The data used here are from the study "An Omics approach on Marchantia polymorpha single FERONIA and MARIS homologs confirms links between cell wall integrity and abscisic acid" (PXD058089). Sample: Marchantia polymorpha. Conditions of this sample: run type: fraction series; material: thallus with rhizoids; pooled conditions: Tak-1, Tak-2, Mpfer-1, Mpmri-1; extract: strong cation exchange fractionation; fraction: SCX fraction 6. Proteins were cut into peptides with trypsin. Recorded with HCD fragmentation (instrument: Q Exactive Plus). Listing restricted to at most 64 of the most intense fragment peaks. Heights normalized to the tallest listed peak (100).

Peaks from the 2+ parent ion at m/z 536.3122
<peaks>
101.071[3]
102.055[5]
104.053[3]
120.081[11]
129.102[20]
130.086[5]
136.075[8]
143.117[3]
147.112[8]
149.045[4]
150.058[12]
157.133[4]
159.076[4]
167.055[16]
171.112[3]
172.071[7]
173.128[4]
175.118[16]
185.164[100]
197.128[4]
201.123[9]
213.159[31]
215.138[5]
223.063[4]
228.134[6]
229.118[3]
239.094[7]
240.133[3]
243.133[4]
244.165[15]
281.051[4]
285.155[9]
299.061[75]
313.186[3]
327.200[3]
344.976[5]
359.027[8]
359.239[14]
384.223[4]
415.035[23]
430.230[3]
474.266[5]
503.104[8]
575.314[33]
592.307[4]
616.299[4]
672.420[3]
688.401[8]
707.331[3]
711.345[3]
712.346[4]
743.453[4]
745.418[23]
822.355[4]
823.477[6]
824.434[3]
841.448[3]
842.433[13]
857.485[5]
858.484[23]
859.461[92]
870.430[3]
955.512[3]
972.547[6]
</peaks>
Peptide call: VINGITDAIR
Chance of being right: 99%
Mods: none | Formula: C46H82N14O15 | Calculated mass: 1070.6084 Da | Matched intensity: 53% | Bonds covered: 8 of 9 | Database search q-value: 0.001 | Taxon: Marchantia polymorpha | Observed mass: 1070.610 Da | Cleavage: one end was not made by the enzyme | Order taken from the database: A8-I9
Assigned peaks:
mz,ion
143.117,internal-GI-CO
171.112,internal-GI
172.071,internal-NG
175.118,y1
185.164,a2
197.128,internal-IT-H2O
213.159,b2
215.138,internal-IT
228.134,internal-IN
285.155,internal-ING
327.200,b3
359.239,y3
384.223,b4
430.230,y8++
474.266,y4
575.314,y5
688.401,y6
745.418,y7
841.448,y8-H2O
842.433,y8-NH3
859.461,y8
955.512,y9-NH3
972.547,y9